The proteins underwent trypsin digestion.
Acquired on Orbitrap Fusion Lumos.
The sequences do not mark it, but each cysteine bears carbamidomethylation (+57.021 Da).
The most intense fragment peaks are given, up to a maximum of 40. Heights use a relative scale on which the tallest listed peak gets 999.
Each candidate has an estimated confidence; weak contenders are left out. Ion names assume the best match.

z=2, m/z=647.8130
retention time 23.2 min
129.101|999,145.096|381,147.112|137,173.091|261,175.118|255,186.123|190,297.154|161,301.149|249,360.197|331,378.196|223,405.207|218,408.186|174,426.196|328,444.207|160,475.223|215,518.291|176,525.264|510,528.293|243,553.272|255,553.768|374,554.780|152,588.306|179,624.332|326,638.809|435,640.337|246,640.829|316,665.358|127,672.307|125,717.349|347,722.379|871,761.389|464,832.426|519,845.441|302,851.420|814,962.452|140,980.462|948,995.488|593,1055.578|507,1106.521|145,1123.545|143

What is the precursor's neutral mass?
Computed: 1293.611 Da. Method: (m/z − 1.00728) × 2.

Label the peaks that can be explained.
175.118 -> y1 +R | 405.207 -> y3 +TE | 518.291 -> y4 +I | 665.358 -> y5 +F | 722.379 -> y6 +G | 851.420 -> y7 +E | 980.462 -> y8 +E | 554.780 -> y9(2+) +K | 444.207 -> b4 | 962.452 -> y8-18 | 297.154 -> b3-18 | 426.196 -> b4-18 | 638.809 -> precursor-18(2+)

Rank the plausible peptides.
EGKEEGFITER - 99%

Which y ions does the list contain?
y1, y3, y4, y5, y6, y7, y8 and y9.

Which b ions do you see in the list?
b4.